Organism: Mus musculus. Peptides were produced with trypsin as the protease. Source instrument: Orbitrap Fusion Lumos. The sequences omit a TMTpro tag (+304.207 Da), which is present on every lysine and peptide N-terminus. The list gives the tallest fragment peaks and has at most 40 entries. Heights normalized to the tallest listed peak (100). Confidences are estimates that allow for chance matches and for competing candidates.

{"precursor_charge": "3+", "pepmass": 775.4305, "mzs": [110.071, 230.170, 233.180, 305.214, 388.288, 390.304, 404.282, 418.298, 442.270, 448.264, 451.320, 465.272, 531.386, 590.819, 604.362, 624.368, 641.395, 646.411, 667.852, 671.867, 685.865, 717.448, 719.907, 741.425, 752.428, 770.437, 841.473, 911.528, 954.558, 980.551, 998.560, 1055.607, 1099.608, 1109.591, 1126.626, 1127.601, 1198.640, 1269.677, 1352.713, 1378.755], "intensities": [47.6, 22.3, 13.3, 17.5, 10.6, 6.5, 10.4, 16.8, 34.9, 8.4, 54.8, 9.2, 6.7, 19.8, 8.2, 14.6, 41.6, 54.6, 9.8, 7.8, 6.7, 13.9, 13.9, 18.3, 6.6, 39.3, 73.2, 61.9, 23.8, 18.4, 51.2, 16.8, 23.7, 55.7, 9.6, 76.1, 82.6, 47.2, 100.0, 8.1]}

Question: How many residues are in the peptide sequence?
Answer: Peptide length = 16 residues.

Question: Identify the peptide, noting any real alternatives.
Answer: LIDAGHSEAATIAEW[Trp->Kynurenin]K
Match probability: 90%

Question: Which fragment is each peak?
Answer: 451.320 [y1] | 641.395 [y2] | 770.437 [y3] | 841.473 [y4] | 954.558 [y5] | 1055.607 [y6] | 418.298 [b1] | 531.386 [b2] | 646.411 [b3] | 717.448 [b4] | 911.528 [b6] | 998.560 [b7] | 1127.601 [b8] | 1198.640 [b9] | 1269.677 [b10] | 685.865 [b11²⁺] | 624.368 [y2-NH3] | 752.428 [y3-H2O] | 980.551 [b7-H2O] | 1109.591 [b8-H2O] | 590.819 [b9-H2O²⁺] | 1352.713 [b11-H2O] | 390.304 [a1] | 1099.608 [a8] | 110.071 [imm H] | 305.214 [cleaved tag]

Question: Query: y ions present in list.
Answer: y1, y2, y3, y4, y5 and y6.

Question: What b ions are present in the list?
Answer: b1, b2, b3, b4, b6, b7, b8, b9, b10 and b11.